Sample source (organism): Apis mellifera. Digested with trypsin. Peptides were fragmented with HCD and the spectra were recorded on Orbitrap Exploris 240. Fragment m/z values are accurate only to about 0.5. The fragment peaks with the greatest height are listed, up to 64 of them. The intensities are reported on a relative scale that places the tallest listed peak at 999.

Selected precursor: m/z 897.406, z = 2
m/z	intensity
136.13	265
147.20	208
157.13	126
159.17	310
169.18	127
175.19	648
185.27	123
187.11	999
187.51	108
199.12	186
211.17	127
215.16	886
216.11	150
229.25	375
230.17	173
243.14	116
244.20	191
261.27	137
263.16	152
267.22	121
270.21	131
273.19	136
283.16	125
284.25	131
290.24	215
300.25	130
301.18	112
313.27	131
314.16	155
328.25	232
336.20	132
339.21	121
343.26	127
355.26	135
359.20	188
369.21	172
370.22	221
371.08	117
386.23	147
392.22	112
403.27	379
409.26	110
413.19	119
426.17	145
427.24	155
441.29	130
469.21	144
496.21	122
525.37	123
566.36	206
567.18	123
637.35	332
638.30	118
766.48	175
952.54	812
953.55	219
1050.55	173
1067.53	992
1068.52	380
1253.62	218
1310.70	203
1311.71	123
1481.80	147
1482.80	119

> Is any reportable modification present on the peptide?
The answer is no.

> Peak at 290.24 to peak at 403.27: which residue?
They sit 113.03 apart, and that matches leucine or isoleucine (L/I) (residue mass 113.08).

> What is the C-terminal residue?
Arginine, written R.

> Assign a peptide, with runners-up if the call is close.
DVVGNGWNGEEAYLDR
Chance of being right: 0.99
Lower-ranked matches: none

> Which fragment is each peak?
mz,ion
187.11,a2+
215.16,b2+
952.54,y8+
175.19,y1+
403.27,y3+
637.35,y5+
159.17,W immonium
136.13,Y immonium
953.55,y8+ 13C
290.24,y2+
566.36,y4+
766.48,y6+
314.16,b3+
386.23,y3-NH3+
273.19,y2-NH3+
343.26,a4+
157.13,y1-H2O+
525.37,b6-NH3+
638.30,y5+ 13C

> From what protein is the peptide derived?
Cytochrome c oxidase subunit 4 (412396, A0A7M7LQ69), residues 35 to 50.

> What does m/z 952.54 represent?
Ion: y8+. m/z: 952.54. Corresponds to the last 8 residues (GEEAYLDR), charge 1+.

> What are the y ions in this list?
y1, y2, y3, y4, y5, y6 and y8.

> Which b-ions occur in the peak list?
b2 and b3.